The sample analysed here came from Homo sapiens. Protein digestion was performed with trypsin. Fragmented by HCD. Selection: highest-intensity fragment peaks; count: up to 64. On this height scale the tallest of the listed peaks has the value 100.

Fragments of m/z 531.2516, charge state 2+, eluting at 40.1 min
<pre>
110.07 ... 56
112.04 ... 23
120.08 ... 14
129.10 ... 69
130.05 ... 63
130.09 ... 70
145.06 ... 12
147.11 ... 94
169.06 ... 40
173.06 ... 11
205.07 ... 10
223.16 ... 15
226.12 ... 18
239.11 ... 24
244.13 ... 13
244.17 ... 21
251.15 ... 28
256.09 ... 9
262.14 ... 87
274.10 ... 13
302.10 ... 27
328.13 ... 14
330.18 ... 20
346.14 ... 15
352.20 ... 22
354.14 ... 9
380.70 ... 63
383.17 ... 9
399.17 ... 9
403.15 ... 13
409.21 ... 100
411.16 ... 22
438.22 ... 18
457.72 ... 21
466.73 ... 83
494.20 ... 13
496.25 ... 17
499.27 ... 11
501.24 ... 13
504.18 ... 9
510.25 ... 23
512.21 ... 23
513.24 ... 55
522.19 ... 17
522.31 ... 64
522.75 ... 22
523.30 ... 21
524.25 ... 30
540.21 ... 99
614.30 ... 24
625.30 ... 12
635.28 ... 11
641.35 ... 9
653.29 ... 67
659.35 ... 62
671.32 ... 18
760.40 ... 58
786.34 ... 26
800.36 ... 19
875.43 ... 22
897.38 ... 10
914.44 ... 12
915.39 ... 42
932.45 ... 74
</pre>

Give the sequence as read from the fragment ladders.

The 2+ precursor at m/z 531.2516 corresponds to a neutral mass of 1060.489 Da.

Reading from the C-terminal end, the y series starts at water plus a proton (19.018):
y1 147.11: +128.09 = K
y2 262.14: +115.03 = D
y3 409.21: +147.07 = F
y5 659.35: +250.14 = a mass that would fit H + L/I
y6 760.40: +101.05 = T
y7 875.43: +115.03 = D
y8 932.45: +57.02 = G
Gap from the last y ion to MH+: 129.05 = perhaps E

The b series goes from the N-terminus, and its starting value is a proton (1.007):
b1 130.05: +129.04 = perhaps E
b3 302.10: +172.05 = a mass that would fit D + G
b4 403.15: +101.05 = T
b5 540.21: +137.06 = H
b6 653.29: +113.08 = L/I
b7 800.36: +147.07 = F
b8 915.39: +115.03 = D
What remains between the final b ion and the whole peptide (MH+, less water)? 128.10 = K

Combined: (129.04 Da)GDTHLFDK. These steps give only the mass of each gap. Read L as L or I.

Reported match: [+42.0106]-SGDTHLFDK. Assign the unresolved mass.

The gap of 129.04 is [+42.0106]-S, calculated 129.043.
Whole peptide: calculated 1060.483 Da, measured 1060.489.

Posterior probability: 0.99
Identified fragments:
- 110.07: imm. H
- 120.08: imm. F
- 129.10: y_1-H2O
- 130.05: b_1
- 130.09: y_1-NH3
- 145.06: int(GD-CO)
- 147.11: y_1
- 169.06: b_2-H2O
- 173.06: int(GD)
- 223.16: int(HL-CO)
- 239.11: int(TH)
- 244.13: y_2-H2O
- 251.15: int(HL)
- 262.14: y_2
- 274.10: a_3
- 302.10: b_3
- 330.18: y_5(2+)
- 352.20: int(THL)
- 354.14: int(DTH)
- 380.70: y_6(2+)
- 403.15: b_4
- 409.21: y_3
- 411.16: int(GDTH)
- 438.22: y_7(2+)
- 457.72: y_8-H2O(2+)
- 466.73: y_8(2+)
- 512.21: a_5
- 513.24: int(HLFD)
- 522.19: b_5-H2O
- 540.21: b_5
- 625.30: a_6
- 635.28: b_6-H2O
- 641.35: y_5-H2O
- 653.29: b_6
- 659.35: y_5
- 760.40: y_6
- 800.36: b_7
- 875.43: y_7
- 897.38: b_8-H2O
- 914.44: y_8-H2O
- 915.39: b_8
- 932.45: y_8